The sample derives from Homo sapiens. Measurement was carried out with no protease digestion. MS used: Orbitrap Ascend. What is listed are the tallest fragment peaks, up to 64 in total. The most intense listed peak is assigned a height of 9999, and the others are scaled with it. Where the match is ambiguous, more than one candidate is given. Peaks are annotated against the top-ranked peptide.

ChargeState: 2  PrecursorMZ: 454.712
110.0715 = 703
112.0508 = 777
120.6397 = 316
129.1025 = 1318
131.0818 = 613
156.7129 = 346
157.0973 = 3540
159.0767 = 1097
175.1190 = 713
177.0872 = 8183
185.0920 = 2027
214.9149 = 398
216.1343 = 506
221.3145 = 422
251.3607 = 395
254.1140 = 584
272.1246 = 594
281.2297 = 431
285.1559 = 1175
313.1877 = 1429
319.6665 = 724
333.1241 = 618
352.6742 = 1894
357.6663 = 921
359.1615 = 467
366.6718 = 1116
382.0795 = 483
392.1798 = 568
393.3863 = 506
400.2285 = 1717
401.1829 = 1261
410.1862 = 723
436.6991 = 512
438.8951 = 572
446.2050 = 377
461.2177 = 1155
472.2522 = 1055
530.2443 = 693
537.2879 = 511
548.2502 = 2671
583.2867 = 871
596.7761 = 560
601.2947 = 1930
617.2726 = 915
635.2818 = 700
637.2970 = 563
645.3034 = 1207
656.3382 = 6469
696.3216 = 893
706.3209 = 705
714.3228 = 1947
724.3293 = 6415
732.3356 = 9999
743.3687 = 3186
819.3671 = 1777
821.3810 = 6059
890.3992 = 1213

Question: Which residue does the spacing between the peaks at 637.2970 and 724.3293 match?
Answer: Subtraction gives 87.0323, which matches the residue mass of serine (S) (87.0320).

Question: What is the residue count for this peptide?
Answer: A total of 10 residues.

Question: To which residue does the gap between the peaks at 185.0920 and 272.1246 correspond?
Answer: The step is 87.0326; serine (S) has residue mass 87.0320 and matches it.

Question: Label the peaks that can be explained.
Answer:
* 177.09 = y2
* 637.30 = y7
* 724.33 = y8
* 821.38 = y9
* 185.09 = b2
* 272.12 = b3
* 601.29 = b7
* 732.34 = b8
* 366.67 = b8 2+
* 819.37 = b9
* 410.19 = b9 2+
* 159.08 = y2-H2O
* 706.32 = y8-H2O
* 254.11 = b3-H2O
* 583.29 = b7-H2O
* 714.32 = b8-H2O
* 357.67 = b8-H2O 2+
* 401.18 = b9-H2O 2+
* 157.10 = a2
* 216.13 = SK internal
* 313.19 = PSK internal
* 333.12 = GSGM internal

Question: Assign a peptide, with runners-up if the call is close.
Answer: SPSKGSGMSA
Probability correct: 99%
Alternatives: nothing close

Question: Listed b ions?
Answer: b2, b3, b7, b8 and b9.

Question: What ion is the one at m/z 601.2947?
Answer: That peak, m/z 601.2947, is b7: the first 7 residues (SPSKGSG), charge 1+.

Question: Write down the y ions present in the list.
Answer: y2, y7, y8 and y9.

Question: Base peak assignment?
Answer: The signal at m/z 732.3356 is annotated b8: the first 8 residues (SPSKGSGM), charge 1+.